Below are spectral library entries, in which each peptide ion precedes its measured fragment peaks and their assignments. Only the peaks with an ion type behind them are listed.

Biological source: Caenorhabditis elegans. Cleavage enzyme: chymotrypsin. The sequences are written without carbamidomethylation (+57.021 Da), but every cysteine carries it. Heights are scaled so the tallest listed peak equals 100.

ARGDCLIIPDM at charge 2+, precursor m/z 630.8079
(150.058, 2) = y1
(183.149, 2) = int IP-CO
(185.092, 22) = int PD-CO
(199.181, 3) = int LI-CO
(211.144, 2) = int IP
(213.087, 56) = int PD
(227.175, 4) = int LI
(228.144, 2) = b2
(265.085, 22) = y2
(337.159, 3) = b6++
(344.128, 4) = y3-H2O
(362.138, 76) = y3
(400.194, 10) = b4
(475.222, 5) = y4
(560.225, 10) = b5
(645.314, 13) = a6
(656.280, 5) = b6-NH3
(673.309, 34) = b6
(758.399, 52) = a7
(769.362, 3) = b7-NH3
(786.393, 97) = b7
(871.482, 100) = a8
(899.476, 64) = b8
(1111.566, 3) = b10
Match confidence: confident, 99%

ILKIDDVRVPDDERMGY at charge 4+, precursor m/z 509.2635
(182.081, 15) = y1
(199.181, 22) = a2
(227.176, 5) = b2
(239.103, 10) = y2
(242.187, 18) = int LK
(370.143, 6) = y3
(472.242, 7) = int KIDD
(474.215, 5) = int ERMG
(526.245, 14) = y4
(526.829, 6) = b9++
(637.279, 9) = y5-H2O
(640.987, 4) = y16+++
(655.288, 51) = y5
(770.315, 23) = y6
(885.343, 7) = y7
(982.396, 20) = y8
(1081.468, 7) = y9
(1237.565, 7) = y10
(1336.634, 93) = y11
(1451.664, 29) = y12
(1566.688, 48) = y13
(1661.764, 8) = y14-H2O
(1679.772, 100) = y14
(1790.843, 6) = y15-NH3
(1807.869, 18) = y15
Match confidence: confident, 99%

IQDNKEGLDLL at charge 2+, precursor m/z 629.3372
(225.123, 44) = b2-NH3
(242.150, 70) = b2
(245.186, 47) = y2
(286.140, 24) = int GLD
(357.177, 17) = b3
(358.135, 10) = int QDN
(415.183, 14) = int EGLD
(428.251, 10) = int KEGL
(471.221, 11) = b4
(487.215, 30) = int DNKE
(507.250, 27) = b9++
(582.289, 13) = b5-NH3
(599.316, 12) = b5
(710.347, 15) = b6-H2O
(728.358, 24) = b6
(768.353, 20) = b7-NH3
(785.378, 24) = b7
(787.459, 18) = y7
(870.469, 14) = a8
(898.463, 13) = b8
(901.500, 23) = y8
(995.480, 28) = b9-H2O
(1013.491, 100) = b9
(1016.526, 60) = y9
(1126.577, 29) = b10
(1127.559, 32) = y10-NH3
Match confidence: confident, 99%